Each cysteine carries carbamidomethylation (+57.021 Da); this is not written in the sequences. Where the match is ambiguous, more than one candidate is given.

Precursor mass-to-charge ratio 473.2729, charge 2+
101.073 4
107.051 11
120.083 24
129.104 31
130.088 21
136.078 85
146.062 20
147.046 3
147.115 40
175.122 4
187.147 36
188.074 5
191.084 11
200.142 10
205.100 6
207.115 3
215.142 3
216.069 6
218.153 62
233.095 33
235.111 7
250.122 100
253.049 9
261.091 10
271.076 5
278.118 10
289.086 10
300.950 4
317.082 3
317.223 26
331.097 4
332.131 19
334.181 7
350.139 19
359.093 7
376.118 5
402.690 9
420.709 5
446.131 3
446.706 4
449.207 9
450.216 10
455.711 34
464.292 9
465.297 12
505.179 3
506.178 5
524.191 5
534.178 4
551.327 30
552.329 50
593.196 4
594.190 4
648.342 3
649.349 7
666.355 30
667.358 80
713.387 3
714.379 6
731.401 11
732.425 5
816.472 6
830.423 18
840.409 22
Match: TIQEDVIK
ID confidence: 0.70
Neutral mass: 944.531 Da
Identified fragments: [(130.088, "y(1)-NH3"), (147.115, "y(1)"), (187.147, "a(2)"), (215.142, "b(2)"), (713.387, "y(6)-H2O"), (714.379, "y(6)-NH3"), (731.401, "y(6)")]

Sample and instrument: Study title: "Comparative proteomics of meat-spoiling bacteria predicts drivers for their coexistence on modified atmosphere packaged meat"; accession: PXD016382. Conditions of this sample: material: bacterial cells; medium: meat simulation medium; time: exponential growth phase. Proteins were digested with trypsin. Fragmentation by HCD; spectra measured on Q Exactive HF-X.